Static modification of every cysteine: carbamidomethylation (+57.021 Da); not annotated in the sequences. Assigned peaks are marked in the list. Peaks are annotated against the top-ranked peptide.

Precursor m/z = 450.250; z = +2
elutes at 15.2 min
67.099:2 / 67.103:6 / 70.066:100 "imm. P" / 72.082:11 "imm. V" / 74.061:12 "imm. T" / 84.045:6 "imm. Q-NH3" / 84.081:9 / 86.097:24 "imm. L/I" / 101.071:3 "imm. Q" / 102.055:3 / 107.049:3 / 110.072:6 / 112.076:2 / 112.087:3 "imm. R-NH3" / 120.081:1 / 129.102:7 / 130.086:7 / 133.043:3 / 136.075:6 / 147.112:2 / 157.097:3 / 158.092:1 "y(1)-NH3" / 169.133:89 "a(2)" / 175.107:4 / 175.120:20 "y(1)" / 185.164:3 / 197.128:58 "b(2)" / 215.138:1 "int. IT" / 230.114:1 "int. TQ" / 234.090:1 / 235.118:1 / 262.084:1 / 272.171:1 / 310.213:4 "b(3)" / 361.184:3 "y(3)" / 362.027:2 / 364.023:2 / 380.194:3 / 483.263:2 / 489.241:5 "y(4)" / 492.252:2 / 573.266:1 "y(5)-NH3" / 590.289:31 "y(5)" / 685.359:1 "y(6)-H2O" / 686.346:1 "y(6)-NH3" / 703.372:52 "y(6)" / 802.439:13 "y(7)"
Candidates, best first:
1. PVITQADR	confident, 99%
PTMs: none; Bond coverage: 6 of 7; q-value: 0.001; From protein: Soluble lytic murein transglycosylase SdpA (sdpA, A0A0H3C7P1); Location: 430-437; Protein's organism: Caulobacter vibrioides; Order not fixed by the main ion series: A6-D7

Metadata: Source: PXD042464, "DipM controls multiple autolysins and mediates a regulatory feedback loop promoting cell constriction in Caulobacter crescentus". The biological source of the sample is Caulobacter vibrioides. Experimental condition: strain: NA1000 derivative; material: cells; extract: anti-FLAG co-immunoprecipitation after formaldehyde crosslinking. Proteolysis: trypsin. MS instrument: Q Exactive Plus | fragmentation: HCD.